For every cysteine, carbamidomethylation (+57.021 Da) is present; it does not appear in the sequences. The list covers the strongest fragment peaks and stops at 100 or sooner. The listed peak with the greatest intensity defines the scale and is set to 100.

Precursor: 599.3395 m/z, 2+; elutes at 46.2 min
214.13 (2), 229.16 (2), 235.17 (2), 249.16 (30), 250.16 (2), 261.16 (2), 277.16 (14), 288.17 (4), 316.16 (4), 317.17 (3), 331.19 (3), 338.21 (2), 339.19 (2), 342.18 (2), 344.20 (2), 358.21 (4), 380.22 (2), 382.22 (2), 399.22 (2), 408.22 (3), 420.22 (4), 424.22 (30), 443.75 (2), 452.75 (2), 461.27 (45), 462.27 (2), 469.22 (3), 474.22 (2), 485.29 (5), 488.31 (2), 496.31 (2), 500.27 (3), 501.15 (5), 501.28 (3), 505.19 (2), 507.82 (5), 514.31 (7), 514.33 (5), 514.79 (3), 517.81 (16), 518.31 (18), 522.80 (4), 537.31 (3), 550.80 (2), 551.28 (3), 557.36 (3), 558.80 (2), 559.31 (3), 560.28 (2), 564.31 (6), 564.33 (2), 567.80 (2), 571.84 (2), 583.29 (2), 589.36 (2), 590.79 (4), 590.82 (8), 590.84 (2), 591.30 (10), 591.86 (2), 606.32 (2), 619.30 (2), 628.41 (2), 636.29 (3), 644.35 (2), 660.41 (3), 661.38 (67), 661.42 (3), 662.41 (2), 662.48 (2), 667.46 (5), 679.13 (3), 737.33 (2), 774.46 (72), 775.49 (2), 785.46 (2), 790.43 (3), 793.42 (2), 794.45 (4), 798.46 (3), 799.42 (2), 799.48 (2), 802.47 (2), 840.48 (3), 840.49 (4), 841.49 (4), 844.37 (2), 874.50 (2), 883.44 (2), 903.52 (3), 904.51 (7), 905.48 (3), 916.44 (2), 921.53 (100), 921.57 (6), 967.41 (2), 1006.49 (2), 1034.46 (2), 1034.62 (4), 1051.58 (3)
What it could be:
- YLFLFRPNK	high
PTMs: none
Molecular formula: C60H88N14O12
Calculated mass: 1196.6706 Da
Precursor error: -5.1 ppm
Backbone bonds with an ion: 8 of 8
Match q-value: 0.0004
Neutral mass: 1196.664 Da
Residues whose order the peaks leave open: none
Explained peaks: 249.16 -> a2 | 261.16 -> y2 | 277.16 -> b2 | 331.19 -> y5++ | 358.21 -> y3 | 424.22 -> b3 | 452.75 -> y7-NH3++ | 461.27 -> y7++ | 514.31 -> y4 | 517.81 -> y8++ | 518.31 -> y8++ 13C | 537.31 -> b4 | 564.33 -> internal FLFR | 590.82 -> parent-NH3++ | 644.35 -> y5-NH3 | 661.38 -> y5 | 774.46 -> y6 | 840.48 -> b6 | 904.51 -> y7-NH3 | 921.53 -> y7 | 1034.62 -> y8 | 1051.58 -> b8

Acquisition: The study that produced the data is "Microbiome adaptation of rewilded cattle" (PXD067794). The sample comes from Bos taurus. The study examines the gut microbiome of a herd of rewilded cattle foraging on forest plants, grasses and seaweeds, using metagenomics, metaproteomics and plant DNA sequencing. Faecal samples from one collection period were analysed by metaproteomics to see which forages are digested and how microbial functions look. Conditions of this sample: material: feces; setting: rewilded free-ranging herd, forest and coastal foraging; extract: microbial cell protein, in-gel tryptic digest. Proteins were cut into peptides with trypsin. The instrument in this experiment was timsTOF Pro.